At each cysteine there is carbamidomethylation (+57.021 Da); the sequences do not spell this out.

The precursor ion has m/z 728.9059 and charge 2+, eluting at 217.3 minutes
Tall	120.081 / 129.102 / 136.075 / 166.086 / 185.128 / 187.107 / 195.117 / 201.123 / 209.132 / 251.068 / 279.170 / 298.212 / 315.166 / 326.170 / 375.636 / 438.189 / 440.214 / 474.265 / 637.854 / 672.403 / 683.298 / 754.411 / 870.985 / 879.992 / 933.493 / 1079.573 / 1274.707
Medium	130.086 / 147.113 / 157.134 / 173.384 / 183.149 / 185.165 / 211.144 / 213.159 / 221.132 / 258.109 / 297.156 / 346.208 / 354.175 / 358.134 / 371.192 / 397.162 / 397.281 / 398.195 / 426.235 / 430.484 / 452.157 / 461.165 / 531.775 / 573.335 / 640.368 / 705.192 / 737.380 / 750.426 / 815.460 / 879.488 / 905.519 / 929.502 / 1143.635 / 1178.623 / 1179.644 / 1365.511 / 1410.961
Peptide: LALVNENPLDVLF [confident]
Molecular formula: C68H109N15O20
Error: -0.1 ppm
Precursor neutral mass: 1455.797 Da
Interpreted peaks:
| m/z | ion |
|---|---|
| 166.086 | y1 |
| 279.170 | y2 |
| 185.128 | b2 |
| 298.212 | b3 |
| 397.281 | b4 |
| 640.368 | b6 |
| 754.411 | b7 |
| 1079.573 | b10 |
| 737.380 | b7-NH3 |
| 1274.707 | b12-NH3 |
| 157.134 | a2 |
| 326.170 | int(PLD) |
| 358.134 | int(NEN) |
| 440.214 | int(NPLD) |
| 120.081 | imm(F) |

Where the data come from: Experimental condition: organism: human gut microbiota; material: fecal microbes (stool). Proteins were proteolysed with trypsin. Instrument = Orbitrap Fusion; fragmentation = HCD.